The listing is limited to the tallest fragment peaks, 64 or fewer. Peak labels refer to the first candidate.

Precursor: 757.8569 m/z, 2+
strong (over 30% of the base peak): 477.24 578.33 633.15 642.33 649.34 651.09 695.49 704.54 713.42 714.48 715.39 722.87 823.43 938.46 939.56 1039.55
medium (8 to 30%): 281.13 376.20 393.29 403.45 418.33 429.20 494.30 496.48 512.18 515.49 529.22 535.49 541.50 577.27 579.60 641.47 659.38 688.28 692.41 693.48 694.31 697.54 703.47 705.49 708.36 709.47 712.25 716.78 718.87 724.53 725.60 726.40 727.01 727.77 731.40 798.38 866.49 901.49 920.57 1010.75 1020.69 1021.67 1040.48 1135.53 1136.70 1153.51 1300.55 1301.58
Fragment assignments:
mz,ion
376.20,y(3)
477.24,y(4)
577.27,b(5) or y(11)++
578.33,y(5)
649.34,y(6)
651.09,y(12)++
692.41,b(6)
823.43,y(8)
866.49,b(8)
938.46,y(9)
939.56,y(9) M+1
1039.55,y(10)
1040.48,y(10) M+1
1135.53,y(11)-H2O
1153.51,y(11)
1300.55,y(12)
Shortlist:
1) TLFNTDSSATTSNR, probability 0.99
PTMs: none; Formula: C61H99N19O26; Calculated mass: 1513.7009 Da; Intensity explained: 31%; Bond coverage: 9 of 13; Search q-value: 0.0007; Residues whose order the peaks leave open: T1-L2, S12-R14

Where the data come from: The study's record names Triticum aestivum and [Pennisetum] glaucum subsp. monodii. Sample conditions: extract: total protein, SDS-PAGE pre-fractionated, in-gel tryptic digest. Cleaved with trypsin. Peptides were fragmented with CID and the spectra were recorded on LTQ Orbitrap Elite. The fragment scans are low resolution (about ±0.5 m/z).